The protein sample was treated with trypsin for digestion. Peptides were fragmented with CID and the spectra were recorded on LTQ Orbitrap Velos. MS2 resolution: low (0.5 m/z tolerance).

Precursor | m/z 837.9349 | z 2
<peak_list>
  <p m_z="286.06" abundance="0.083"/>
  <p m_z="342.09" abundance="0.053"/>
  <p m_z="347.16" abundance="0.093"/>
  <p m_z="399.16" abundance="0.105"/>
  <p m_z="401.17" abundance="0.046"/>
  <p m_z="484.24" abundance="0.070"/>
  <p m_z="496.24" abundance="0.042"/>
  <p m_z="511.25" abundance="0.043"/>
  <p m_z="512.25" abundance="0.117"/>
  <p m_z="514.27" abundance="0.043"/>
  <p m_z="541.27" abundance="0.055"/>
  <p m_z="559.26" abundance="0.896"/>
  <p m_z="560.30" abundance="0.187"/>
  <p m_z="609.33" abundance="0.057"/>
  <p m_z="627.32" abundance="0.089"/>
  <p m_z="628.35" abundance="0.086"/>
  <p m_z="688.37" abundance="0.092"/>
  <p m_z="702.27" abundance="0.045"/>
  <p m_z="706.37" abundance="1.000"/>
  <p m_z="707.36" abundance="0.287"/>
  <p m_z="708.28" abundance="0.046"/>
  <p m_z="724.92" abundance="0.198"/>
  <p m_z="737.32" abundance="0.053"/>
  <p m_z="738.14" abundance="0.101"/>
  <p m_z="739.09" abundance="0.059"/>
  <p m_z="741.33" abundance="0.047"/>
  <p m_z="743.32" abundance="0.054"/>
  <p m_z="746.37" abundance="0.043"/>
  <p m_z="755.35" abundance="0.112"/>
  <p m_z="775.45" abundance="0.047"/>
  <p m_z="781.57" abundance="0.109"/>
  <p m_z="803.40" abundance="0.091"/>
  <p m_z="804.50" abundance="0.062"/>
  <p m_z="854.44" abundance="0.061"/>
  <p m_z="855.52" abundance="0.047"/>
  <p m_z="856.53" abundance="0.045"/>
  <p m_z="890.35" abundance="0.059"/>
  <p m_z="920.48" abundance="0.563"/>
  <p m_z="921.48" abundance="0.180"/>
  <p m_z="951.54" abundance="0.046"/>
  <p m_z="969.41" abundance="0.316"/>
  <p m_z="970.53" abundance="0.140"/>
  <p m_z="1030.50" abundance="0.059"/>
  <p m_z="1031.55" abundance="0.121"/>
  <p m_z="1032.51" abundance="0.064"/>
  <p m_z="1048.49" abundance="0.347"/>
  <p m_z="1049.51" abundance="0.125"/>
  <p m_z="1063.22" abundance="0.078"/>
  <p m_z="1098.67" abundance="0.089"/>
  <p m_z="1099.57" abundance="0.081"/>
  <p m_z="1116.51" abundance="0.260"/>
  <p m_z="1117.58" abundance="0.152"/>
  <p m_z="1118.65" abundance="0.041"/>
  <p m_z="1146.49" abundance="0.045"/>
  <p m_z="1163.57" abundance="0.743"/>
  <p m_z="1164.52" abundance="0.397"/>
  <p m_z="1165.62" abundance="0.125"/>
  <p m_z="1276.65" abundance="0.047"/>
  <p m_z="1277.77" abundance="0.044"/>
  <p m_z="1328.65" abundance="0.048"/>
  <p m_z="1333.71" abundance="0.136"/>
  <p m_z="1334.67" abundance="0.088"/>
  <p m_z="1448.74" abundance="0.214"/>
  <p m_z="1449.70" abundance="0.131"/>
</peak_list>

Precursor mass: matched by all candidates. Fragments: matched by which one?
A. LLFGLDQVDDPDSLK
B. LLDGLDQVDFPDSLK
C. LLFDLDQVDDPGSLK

Select B (LLDGLDQVDFPDSLK).

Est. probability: 99%
Peak labels: 347.16 (y(3)) | 559.26 (y(5)) | 706.37 (y(6)) | 920.48 (y(8)) | 1048.49 (y(9)) | 1163.57 (y(10)) | 1276.65 (y(11)) | 1333.71 (y(12)) | 1448.74 (y(13)) | 724.92 (y(13)++) | 781.57 (y(14)++) | 342.09 (b(3)) | 399.16 (b(4)) | 512.25 (b(5)) | 627.32 (b(6)) | 755.35 (b(7)) | 854.44 (b(8)) | 969.41 (b(9)) | 1116.51 (b(10)) | 1328.65 (b(12)) | 541.27 (y(5)-H2O) | 688.37 (y(6)-H2O) | 803.40 (y(7)-H2O) | 1030.50 (y(9)-H2O) | 1031.55 (y(9)-NH3) | 1146.49 (y(10)-NH3) | 609.33 (b(6)-H2O) | 737.32 (b(7)-H2O) | 951.54 (b(9)-H2O) | 484.24 (a(5)) | 560.30 (y(5) iso1) | 707.36 (y(6) iso1) | 921.48 (y(8) iso1) | 970.53 (b(9) iso1) | 1032.51 (y(9)-NH3 iso1) | 1049.51 (y(9) iso1) | 1117.58 (b(10) iso1) | 1164.52 (y(10) iso1) | 1277.77 (y(11) iso1) | 1334.67 (y(12) iso1) | 1449.70 (y(13) iso1)